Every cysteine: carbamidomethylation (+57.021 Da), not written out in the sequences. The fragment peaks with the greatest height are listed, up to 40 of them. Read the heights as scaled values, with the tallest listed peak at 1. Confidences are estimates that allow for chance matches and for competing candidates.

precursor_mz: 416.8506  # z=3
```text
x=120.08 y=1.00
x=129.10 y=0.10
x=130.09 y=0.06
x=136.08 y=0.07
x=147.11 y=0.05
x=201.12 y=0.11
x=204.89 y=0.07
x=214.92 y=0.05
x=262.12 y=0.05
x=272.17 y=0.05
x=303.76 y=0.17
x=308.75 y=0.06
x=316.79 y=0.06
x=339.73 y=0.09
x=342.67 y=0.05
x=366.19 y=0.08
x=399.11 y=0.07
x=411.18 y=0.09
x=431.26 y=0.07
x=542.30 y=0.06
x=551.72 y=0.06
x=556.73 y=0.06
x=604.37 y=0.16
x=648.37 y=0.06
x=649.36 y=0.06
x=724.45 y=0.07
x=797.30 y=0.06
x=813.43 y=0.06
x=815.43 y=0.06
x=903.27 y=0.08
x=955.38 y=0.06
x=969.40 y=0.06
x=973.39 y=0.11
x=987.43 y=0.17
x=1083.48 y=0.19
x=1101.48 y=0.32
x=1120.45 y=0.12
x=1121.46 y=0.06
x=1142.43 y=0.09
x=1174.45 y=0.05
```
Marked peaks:
m/z 120.08: immonium F
m/z 129.10: y1-18
m/z 130.09: y1-17
m/z 147.11: y1
m/z 262.12: b2
m/z 411.18: precursor-17(3+)
m/z 987.43: y9
m/z 1101.48: y10
Match: FNTSDVSAIEK with a calcium ion in place of two protons (+37.947 Da) (unlocalised) (30%)
Measured neutral mass: 1247.530 Da

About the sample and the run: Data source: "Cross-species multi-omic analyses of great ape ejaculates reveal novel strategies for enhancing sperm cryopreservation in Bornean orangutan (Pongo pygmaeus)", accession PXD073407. Species in the dataset: Pan troglodytes and Pongo pygmaeus. The sample: material: sperm cells. The proteins underwent trypsin digestion. Source instrument: Orbitrap Fusion.